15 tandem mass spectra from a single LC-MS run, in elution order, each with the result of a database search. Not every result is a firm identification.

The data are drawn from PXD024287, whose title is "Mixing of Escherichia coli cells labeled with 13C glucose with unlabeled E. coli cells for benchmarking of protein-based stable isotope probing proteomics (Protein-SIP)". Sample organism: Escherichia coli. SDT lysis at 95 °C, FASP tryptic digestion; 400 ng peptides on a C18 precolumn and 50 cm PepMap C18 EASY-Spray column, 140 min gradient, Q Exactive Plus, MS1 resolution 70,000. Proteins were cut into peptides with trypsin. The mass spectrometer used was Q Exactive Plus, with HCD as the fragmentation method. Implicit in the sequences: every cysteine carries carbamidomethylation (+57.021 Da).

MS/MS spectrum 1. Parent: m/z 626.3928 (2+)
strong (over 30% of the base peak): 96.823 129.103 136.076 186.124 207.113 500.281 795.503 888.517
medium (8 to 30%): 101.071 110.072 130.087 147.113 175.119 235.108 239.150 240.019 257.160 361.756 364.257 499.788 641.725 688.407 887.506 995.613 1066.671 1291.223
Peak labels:
129.103 → y1-H2O
186.124 → b2
795.503 → y7
1066.671 → y10
130.087 → y1-NH3
147.113 → y1
995.613 → y9
257.160 → b3
239.150 → b3-H2O
110.072 → H immonium
Proposed peptide: GKATVILAHTIK, 90%

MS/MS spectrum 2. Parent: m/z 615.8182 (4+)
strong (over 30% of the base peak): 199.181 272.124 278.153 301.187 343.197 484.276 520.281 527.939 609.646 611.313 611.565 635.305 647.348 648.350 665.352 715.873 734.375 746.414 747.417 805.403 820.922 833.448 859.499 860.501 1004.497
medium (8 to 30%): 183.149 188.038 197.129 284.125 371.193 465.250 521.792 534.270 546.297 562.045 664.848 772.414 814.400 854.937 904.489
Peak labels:
734.375 → y6
635.305 → y5
611.313 → parent-H2O^4
611.565 → parent-NH3^4
278.153 → y2
833.448 → y7
805.403 → b15-H2O^2
520.281 → y4
465.250 → b8-H2O^2
814.400 → b15^2
854.937 → b16-H2O^2
904.489 → b17-H2O^2
521.792 → b9-H2O^2
Proposed peptide: ESHQRPLVIVHGGGCVVDELMK, 60%

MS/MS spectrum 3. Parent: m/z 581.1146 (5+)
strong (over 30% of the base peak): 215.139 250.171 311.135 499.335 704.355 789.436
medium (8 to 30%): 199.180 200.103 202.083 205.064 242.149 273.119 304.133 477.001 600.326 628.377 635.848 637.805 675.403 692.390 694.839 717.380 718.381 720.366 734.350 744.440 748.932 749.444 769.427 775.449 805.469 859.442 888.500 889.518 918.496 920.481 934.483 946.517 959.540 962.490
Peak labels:
499.335 → y4
311.135 → b3-NH3
250.171 → y4^2
889.518 → y16^2
692.390 → y12^2
920.481 → b17^2
775.449 → y6
694.839 → b13-NH3^2
748.932 → y13^2
637.805 → b12-H2O^2
600.326 → y10^2
628.377 → y5
805.469 → y14^2
200.103 → b2
635.848 → y11^2
Proposed peptide: QAQVVM[Oxidation]HDQAPALIIAHSTVFEPVRK, 90%

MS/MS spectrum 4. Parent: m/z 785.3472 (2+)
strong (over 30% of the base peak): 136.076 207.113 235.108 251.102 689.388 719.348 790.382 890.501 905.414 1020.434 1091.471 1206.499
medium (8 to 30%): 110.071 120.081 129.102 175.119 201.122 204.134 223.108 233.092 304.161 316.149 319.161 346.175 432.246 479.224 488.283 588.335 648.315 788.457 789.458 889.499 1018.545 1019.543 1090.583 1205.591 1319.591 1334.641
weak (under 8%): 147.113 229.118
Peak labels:
136.076 → Y immonium
1206.499 → y11
1020.434 → y9
1091.471 → y10
719.348 → y6
905.414 → y8
251.102 → b2
790.382 → y7
223.108 → a2
346.175 → b3-H2O
1319.591 → y12
304.161 → y2
175.119 → y1
648.315 → y5
233.092 → b2-H2O
201.122 → int. SL
316.149 → int. SLD
488.283 → y4
229.118 → int. LD
Proposed peptide: YSLDADDAACAIER, 99%

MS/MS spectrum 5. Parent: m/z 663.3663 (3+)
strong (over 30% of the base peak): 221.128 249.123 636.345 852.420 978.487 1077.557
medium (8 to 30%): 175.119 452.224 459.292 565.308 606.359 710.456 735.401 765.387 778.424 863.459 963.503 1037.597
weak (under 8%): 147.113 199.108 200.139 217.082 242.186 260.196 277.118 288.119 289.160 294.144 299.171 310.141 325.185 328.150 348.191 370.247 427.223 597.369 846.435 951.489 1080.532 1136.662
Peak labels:
852.420 → y7
636.345 → y5
452.224 → y3
565.308 → y4
765.387 → y6
710.456 → b6
1037.597 → b9
175.119 → y1
951.489 → y8
328.150 → int. PTE
370.247 → b3
289.160 → y2
325.185 → int. NLP
597.369 → b5
348.191 → int. AIY
310.141 → int. PTE-H2O
288.119 → int. SEA
242.186 → b2
1080.532 → y9
1136.662 → b10
Proposed peptide: IKQINLPTEVSEAIYNR, 99%

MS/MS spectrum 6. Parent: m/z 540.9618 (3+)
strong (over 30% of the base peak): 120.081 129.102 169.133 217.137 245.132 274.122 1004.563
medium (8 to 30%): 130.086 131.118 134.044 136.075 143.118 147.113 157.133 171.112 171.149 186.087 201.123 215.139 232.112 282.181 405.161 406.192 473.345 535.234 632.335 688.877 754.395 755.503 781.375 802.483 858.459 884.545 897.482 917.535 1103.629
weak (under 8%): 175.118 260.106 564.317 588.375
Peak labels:
217.137 → a2
1004.563 → y9
129.102 → y1-H2O
245.132 → b2
274.122 → int. LC
632.335 → y11^2
688.877 → y12^2
1103.629 → y10
232.112 → int. CV-CO
147.113 → y1
130.086 → y1-NH3
754.395 → y13^2
215.139 → int. TI
473.345 → y4
917.535 → y8
405.161 → int. MLC
260.106 → int. CV
588.375 → y5
Proposed peptide: IMLCVSDTIDKVVK, 99%

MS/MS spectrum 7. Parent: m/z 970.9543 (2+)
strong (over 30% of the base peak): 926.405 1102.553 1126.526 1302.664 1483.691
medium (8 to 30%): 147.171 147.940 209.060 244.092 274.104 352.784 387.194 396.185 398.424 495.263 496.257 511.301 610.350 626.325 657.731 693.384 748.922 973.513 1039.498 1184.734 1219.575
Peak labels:
1126.526 → y9
1483.691 → y13
926.405 → y7
1039.498 → y8
274.104 → b3
387.194 → b4
Proposed peptide: DGTLAGSNVSLYEEVCAR, 90%

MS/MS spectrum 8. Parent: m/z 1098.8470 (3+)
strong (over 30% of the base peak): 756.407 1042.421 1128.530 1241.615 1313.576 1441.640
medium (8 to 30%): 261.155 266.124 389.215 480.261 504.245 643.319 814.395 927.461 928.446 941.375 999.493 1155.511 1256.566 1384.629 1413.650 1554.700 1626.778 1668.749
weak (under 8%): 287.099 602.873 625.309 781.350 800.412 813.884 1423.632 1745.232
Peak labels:
1441.640 → y14
1042.421 → y9
1128.530 → b11
1313.576 → y12
1241.615 → b12
756.407 → b7
389.215 → y4
1155.511 → y10
1668.749 → y16
928.446 → b9
261.155 → y2
1626.778 → b16
1256.566 → y11
927.461 → b18^2
1384.629 → y13
999.493 → b10
941.375 → y8
480.261 → b5
1413.650 → b14
266.124 → b3
1554.700 → y15
504.245 → y5
643.319 → b6
1423.632 → y14-H2O
813.884 → b16^2
625.309 → b6-H2O
287.099 → int. GDN
781.350 → y7
Proposed peptide: AGHLTYLGDAEIGDNVNIGAGTITCNYDGANK, 99%

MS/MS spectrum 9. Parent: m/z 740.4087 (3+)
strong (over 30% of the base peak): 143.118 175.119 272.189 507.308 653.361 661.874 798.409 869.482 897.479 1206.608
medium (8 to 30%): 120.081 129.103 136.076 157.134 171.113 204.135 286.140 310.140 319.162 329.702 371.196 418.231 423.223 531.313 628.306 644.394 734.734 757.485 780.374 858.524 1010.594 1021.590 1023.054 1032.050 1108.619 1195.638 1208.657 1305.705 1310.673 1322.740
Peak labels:
661.874 → y11^2
897.479 → b9
507.308 → y8^2
272.189 → y4^2
175.119 → y1
653.361 → y11-NH3^2
869.482 → a9
798.409 → b8
1206.608 → b12
734.734 → parent-NH3^3
1023.054 → b19^2
329.702 → y5^2
310.140 → int. PPD
1032.050 → y19^2
628.306 → b6
371.196 → b7^2
1322.740 → y11
423.223 → int. PPDL
1208.657 → y10-NH3
1305.705 → y11-NH3
Proposed peptide: RAEAEALGVPPDLIEDVLRR, 90%
Likely also present: GLDSSYTLILVDGK (2+), giving b2 171.113, y2 204.135, b3 286.140, y3 319.162, y4 418.231, y5 531.313, y6 644.394, y7 757.485, y8 858.524, y9 1021.590, y10 1108.619

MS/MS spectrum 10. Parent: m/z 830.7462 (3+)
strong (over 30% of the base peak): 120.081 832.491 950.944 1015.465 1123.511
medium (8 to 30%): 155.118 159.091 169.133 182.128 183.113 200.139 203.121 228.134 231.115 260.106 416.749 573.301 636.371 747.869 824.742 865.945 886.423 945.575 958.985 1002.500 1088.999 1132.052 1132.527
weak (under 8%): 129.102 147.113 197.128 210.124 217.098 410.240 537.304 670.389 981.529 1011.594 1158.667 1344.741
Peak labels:
120.081 → F immonium
200.139 → a2
1002.500 → y17^2
228.134 → b2
865.945 → y15^2
824.742 → parent-H2O^3
159.091 → W immonium
1132.052 → y19^2
958.985 → y16^2
147.113 → y1
1158.667 → y10
210.124 → b2-H2O
1344.741 → y11
1011.594 → y9
129.102 → y1-H2O
Proposed peptide: QVMQSWADAEWFLNRPALAEK, 90%

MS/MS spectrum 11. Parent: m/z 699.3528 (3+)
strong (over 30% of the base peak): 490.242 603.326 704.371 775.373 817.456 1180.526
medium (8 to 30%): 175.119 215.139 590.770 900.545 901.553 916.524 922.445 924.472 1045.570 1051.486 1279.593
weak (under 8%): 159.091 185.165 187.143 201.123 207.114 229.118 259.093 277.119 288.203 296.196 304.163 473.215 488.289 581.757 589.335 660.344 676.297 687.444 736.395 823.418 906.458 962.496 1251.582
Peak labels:
704.371 → y5
817.456 → y6
490.242 → y3
1180.526 → b9
603.326 → y4
775.373 → b6
916.524 → y7
1279.593 → b10
175.119 → y1
922.445 → b7
590.770 → b9^2
215.139 → int. IT
1051.486 → b8
1045.570 → y8
187.143 → int. IT-CO
304.163 → y2
277.119 → int. FE
201.123 → int. EV-CO
229.118 → int. EV
159.091 → W immonium
259.093 → int. EE
660.344 → b5
581.757 → b9-H2O^2
473.215 → y3-NH3
Proposed peptide: VFRQEDFEEVITLWER, 99%

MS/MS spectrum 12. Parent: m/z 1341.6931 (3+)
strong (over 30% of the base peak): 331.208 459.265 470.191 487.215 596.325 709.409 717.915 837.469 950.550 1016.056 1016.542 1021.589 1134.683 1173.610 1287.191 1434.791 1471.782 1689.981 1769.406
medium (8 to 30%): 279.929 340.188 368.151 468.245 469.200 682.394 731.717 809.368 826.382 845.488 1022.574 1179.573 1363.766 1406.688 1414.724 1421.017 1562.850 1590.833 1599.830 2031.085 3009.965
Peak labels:
709.409 → y6
596.325 → y5
837.469 → y7
1021.589 → y9
470.191 → b5-NH3
1434.791 → y13
331.208 → y3
459.265 → y4
1134.683 → y10
487.215 → b5
1016.056 → y19^2
950.550 → y8
1689.981 → y16
717.915 → y13^2
468.245 → int. PEIQ
826.382 → b8
809.368 → b8-NH3
845.488 → y16^2
1590.833 → y29-NH3^2
1414.724 → y26^2
1363.766 → y12
340.188 → int. PEI
2031.085 → y19
469.200 → b5-H2O
682.394 → y12^2
368.151 → b4-H2O
Proposed peptide: QAADTPEIQQLQQQVAENPEDAALATQLALQLHQVGR, 90%

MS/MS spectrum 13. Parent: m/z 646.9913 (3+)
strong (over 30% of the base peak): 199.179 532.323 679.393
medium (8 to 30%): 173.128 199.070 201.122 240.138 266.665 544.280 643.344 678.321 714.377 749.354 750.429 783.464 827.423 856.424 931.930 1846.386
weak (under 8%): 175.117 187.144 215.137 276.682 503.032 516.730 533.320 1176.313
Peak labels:
532.323 → y4
679.393 → y5
643.344 → b6
750.429 → y6
266.665 → y4^2
714.377 → b7
544.280 → b5
175.117 → y1
Proposed peptide: VPFAEVASDGSEAFPFLR, 90%

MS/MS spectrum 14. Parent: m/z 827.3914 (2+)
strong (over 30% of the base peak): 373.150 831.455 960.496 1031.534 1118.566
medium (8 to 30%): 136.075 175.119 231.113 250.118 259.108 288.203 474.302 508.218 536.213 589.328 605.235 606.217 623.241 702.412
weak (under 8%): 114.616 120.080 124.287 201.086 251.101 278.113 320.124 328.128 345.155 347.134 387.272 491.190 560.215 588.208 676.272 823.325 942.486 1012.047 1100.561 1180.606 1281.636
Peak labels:
373.150 → b3
1118.566 → y10
1031.534 → y9
960.496 → y8
831.455 → y7
474.302 → y4
536.213 → b4
136.075 → Y immonium
508.218 → a4
589.328 → y5
702.412 → y6
175.119 → y1
259.108 → b2
605.235 → b5-H2O
231.113 → a2
288.203 → y2
623.241 → b5
606.217 → b5-NH3
250.118 → int. NY-CO
676.272 → b6-H2O
387.272 → y3
1100.561 → y10-H2O
1281.636 → y11
120.080 → F immonium
823.325 → b7
942.486 → y8-H2O
251.101 → int. YS
345.155 → a3
278.113 → int. NY
201.086 → int. AE
Proposed peptide: [Gln->pyro-Glu]-QFNYSAEELDSVIR, 99%

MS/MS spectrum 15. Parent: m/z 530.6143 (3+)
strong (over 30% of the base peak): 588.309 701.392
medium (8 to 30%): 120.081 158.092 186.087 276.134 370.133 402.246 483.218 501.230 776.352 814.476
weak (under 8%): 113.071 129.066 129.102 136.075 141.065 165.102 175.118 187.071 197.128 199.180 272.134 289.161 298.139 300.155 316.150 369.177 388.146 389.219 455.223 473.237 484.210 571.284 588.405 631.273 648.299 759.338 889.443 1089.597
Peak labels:
588.309 → y5
701.392 → y6
120.081 → F immonium
814.476 → y7
402.246 → y3
483.218 → b5-H2O
186.087 → b2
158.092 → a2
276.134 → int. FQ
501.230 → b5
370.133 → b4-H2O
776.352 → b7
175.118 → y1
388.146 → b4
300.155 → int. LGE
889.443 → b8
648.299 → b6
289.161 → y2
759.338 → b7-NH3
187.071 → int. AD
298.139 → int. DSI-H2O
272.134 → y2-NH3
389.219 → int. IFQ
316.150 → int. DSI
631.273 → b6-NH3
473.237 → a5
571.284 → y5-NH3
1089.597 → y9
Proposed peptide: NADSIFQLLGELNR, 99%